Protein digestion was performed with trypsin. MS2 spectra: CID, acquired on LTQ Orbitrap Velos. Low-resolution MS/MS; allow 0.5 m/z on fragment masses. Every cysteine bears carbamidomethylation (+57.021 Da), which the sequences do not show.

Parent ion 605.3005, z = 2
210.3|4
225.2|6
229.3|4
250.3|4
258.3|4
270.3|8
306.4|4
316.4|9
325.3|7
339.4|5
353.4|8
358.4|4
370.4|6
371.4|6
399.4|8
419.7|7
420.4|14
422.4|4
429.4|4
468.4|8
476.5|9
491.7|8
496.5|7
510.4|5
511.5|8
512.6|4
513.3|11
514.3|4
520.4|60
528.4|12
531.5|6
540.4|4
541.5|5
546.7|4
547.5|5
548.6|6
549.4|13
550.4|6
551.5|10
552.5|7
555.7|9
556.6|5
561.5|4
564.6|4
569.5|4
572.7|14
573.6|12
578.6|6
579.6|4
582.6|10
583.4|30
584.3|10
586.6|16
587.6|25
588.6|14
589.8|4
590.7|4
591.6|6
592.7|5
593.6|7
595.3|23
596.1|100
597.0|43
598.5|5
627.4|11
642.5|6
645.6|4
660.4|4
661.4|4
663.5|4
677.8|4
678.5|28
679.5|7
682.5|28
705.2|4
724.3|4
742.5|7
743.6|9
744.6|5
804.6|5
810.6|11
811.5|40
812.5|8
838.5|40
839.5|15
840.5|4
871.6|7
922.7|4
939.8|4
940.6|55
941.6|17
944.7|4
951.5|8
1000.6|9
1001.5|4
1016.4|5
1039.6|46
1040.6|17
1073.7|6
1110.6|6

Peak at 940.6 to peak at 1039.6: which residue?
The observed gap, 99.0, agrees with the residue mass of valine (V), 99.1.

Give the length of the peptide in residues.
Residue count: 11.

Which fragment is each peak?
y2 at 210.3; b3 at 270.3; y3 at 339.4; b4 at 399.4; y4 at 468.4; b5-H2O at 510.4; y9-H2O²⁺ at 511.5; y9²⁺ at 520.4; b5 at 528.4; y5 at 583.4; y5 M+1 at 584.3; prec-H2O²⁺ at 596.1; b6 at 627.4; y6 at 682.5; b7 at 742.5; y7 at 811.5; y7 M+1 at 812.5; b8 at 871.6; y8 at 940.6; y8 M+1 at 941.6; b9 at 1000.6; b9 M+1 at 1001.5; y9 at 1039.6; y9 M+1 at 1040.6; y10 at 1110.6

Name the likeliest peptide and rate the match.
VAVEEVDEEGK(+6) (prob. 99%)

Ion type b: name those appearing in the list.
b3, b4, b5, b6, b7, b8 and b9.

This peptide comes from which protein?
Prelamin-A/C (LMNA, P02545), residues 440 to 450.

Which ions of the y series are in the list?
y2, y3, y4, y5, y6, y7, y8, y9 and y10.

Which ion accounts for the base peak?
The ion prec-H2O²⁺ gives the peak at m/z 596.1; it corresponds to the whole peptide after loss of water.